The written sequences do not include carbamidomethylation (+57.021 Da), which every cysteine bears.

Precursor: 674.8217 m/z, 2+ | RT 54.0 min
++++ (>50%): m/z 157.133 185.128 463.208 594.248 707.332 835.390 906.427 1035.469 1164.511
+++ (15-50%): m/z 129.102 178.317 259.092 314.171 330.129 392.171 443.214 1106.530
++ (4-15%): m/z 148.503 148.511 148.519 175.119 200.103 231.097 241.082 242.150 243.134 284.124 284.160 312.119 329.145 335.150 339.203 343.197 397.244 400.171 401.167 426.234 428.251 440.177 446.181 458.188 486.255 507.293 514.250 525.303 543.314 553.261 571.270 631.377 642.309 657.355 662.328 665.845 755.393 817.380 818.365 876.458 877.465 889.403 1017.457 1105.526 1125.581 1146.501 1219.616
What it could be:
- AIEEAQLMAGCR: 0.99
PTMs: only the fixed ones | Molecular formula: C54H93N17O19S2 | Intensity explained: 82% | Bonds covered: 10 of 11 | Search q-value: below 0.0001 | Stretches of unproven order: A1-I2
Peak assignments: a2 157.133 | y1 175.119 | b2 185.128 | internal-AQ 200.103 | internal-EE-CO 231.097 | internal-EE-H2O 241.082 | internal-QL 242.150 | internal-IE 243.134 | internal-EE 259.092 | internal-EEA-H2O 312.119 | b3 314.171 | internal-EAQ 329.145 | internal-EEA 330.129 | y2 335.150 | y3 392.171 | b4 443.214 | y4-NH3 446.181 | internal-EEAQ 458.188 | y4 463.208 | a5 486.255 | b5 514.250 | y5 594.248 | b6 642.309 | y6 707.332 | b7 755.393 | y7-NH3 818.365 | y7 835.390 | y8-NH3 889.403 | y8 906.427 | y9-H2O 1017.457 | y9 1035.469 | y10-H2O 1146.501 | y10 1164.511

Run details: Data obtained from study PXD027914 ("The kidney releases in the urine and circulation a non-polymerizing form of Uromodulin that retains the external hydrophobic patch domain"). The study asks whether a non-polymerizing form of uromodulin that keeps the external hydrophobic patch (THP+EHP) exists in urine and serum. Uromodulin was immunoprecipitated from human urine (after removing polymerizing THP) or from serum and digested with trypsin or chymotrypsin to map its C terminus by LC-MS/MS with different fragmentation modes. Sample details: organism: Homo sapiens; method: Orbitrap Fusion Lumos, trypsin digest, EThcD. The protease here was trypsin. Peptide fragmentation: HCD.